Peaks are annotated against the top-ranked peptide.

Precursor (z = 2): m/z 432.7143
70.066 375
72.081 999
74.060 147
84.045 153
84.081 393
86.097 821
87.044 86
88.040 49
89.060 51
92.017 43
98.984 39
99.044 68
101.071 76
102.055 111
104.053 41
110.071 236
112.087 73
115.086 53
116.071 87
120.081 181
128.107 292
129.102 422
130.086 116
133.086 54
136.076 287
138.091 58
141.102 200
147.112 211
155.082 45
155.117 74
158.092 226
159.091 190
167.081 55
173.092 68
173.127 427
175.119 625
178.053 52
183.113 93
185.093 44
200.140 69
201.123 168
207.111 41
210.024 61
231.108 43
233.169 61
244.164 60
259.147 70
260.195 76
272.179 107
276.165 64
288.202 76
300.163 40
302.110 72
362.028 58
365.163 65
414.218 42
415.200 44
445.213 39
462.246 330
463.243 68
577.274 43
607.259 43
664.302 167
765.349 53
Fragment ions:
175.119: y1
276.165: y2
462.246: y3
577.274: y4
664.302: y5
765.349: y6
201.123: b2
158.092: y1-NH3
445.213: y3-NH3
183.113: b2-H2O
173.127: a2
72.081: immonium V
74.060: immonium T
88.040: immonium D
112.087: immonium R-NH3
159.091: immonium W
Interpretation: VTSDWTR
Confidence: 0.99
PTMs: none
Theoretical neutral mass: 863.4137 Da
Bond coverage: 6 of 6
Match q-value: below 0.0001
Protein: Rootletin (Crocc, Q8CJ40)
Residues the ladder does not order: none

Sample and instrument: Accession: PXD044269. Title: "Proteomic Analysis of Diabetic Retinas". Sample origin: Mus musculus. Experimental condition: strain: C57BL/6J; material: retina; extract: global proteome (no glycan enrichment). Cleaved with trypsin. Acquisition details: instrument LTQ Orbitrap Velos, fragmentation HCD.